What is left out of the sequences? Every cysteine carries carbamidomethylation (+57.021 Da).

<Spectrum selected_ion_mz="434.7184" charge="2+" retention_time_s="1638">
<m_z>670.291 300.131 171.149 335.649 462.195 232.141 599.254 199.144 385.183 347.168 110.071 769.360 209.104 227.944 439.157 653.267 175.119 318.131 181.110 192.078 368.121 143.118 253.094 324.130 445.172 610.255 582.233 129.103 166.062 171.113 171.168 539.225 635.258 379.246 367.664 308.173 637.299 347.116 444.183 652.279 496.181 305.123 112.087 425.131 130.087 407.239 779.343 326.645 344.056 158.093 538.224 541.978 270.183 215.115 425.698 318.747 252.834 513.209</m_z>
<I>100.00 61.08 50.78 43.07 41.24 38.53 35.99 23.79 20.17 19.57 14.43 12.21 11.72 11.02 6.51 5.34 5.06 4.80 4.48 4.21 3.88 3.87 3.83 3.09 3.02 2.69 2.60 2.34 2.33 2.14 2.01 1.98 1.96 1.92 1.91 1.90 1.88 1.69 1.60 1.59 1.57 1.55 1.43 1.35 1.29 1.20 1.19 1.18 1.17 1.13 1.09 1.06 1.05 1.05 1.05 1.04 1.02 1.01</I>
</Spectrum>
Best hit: VVAHDDGR - 0.99
PTMs: none
Chemical formula: C35H57N13O13
Backbone bonds with an ion: 7 of 7
From protein: Fascin (Fscn1, Q61553)
Protein positions: 93-100
Taxon: Mus musculus
Observed mass: 867.422 Da
Order not fixed by the main ion series: none
Annotation: 175.119 (y(1)), 232.141 (y(2)), 347.168 (y(3)), 462.195 (y(4)), 599.254 (y(5)), 300.131 (y(5)^2+), 670.291 (y(6)), 335.649 (y(6)^2+), 769.360 (y(7)), 385.183 (y(7)^2+), 199.144 (b(2)), 270.183 (b(3)), 407.239 (b(4)), 637.299 (b(6)), 158.093 (y(1)-NH3), 215.115 (y(2)-NH3), 444.183 (y(4)-H2O), 445.172 (y(4)-NH3), 582.233 (y(5)-NH3), 652.279 (y(6)-H2O), 653.267 (y(6)-NH3), 326.645 (y(6)-H2O^2+), 171.149 (a(2)), 379.246 (a(4)), 143.118 (int(VA-CO)), 171.113 (int(VA)), 181.110 (int(AH-CO)), 209.104 (int(AH)), 253.094 (int(HD)), 308.173 (int(VAH)), 324.130 (int(AHD)), 368.121 (int(HDD)), 439.157 (int(AHDD)), 110.071 (immonium H), 112.087 (immonium R-NH3)

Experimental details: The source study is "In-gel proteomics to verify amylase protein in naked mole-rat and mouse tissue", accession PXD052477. The study's record names Mus musculus and Heterocephalus glaber. The sample: extract: in-gel tryptic digest. The protein sample was treated with trypsin for digestion. Acquired on Orbitrap Exploris 480 with HCD.